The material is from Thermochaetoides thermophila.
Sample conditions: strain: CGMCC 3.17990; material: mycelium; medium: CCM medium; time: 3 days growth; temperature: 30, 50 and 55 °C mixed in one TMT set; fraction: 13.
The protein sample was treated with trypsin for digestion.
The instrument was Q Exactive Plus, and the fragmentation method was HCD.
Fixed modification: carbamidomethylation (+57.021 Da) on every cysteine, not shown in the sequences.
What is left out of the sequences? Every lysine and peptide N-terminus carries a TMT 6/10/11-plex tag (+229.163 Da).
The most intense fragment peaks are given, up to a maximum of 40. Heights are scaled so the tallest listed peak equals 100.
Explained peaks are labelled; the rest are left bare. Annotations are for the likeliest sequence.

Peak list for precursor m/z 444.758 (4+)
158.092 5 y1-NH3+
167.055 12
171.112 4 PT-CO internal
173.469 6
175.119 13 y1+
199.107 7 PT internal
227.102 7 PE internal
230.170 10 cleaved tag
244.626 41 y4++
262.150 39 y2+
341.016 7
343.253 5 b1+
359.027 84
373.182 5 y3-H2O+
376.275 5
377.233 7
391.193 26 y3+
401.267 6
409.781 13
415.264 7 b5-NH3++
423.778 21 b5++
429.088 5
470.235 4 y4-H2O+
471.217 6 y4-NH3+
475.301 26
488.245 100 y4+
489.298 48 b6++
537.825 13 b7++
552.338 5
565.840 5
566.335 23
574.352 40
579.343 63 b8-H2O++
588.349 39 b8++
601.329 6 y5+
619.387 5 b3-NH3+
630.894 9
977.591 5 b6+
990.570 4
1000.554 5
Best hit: LHRPIMPTLPESR
Reliability: 99%
Formula: C76[13C]4H135N22[15N]O20S; Theoretical neutral mass: 1775.0079 Da; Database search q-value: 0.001; Neutral mass: 1775.003 Da; Order not shown by the fragments: H2-I5